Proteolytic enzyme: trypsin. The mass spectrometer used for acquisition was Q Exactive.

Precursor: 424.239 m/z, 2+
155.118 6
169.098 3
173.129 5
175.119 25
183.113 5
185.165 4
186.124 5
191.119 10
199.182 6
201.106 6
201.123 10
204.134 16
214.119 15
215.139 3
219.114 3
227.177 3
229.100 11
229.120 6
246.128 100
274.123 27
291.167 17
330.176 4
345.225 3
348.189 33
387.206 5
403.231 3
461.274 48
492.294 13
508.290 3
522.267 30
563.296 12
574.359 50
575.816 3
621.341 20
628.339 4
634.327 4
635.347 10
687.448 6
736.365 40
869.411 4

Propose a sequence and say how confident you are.
C(+57.02)LILGSGK - 99%

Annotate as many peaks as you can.
y2 204.134 | y3 291.167 | y4 348.189 | y5 461.274 | y6 574.359 | y7 687.448 | b2 274.123 | b3 387.206 | y2-H2O 186.124 | y4-H2O 330.176 | a2 246.128 | int. LI-CO 199.182 | int. LI 227.177

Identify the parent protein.
Glutamate dehydrogenase (GDH_2, B8C1E2, Thalassiosira pseudonana), residues 301 to 308.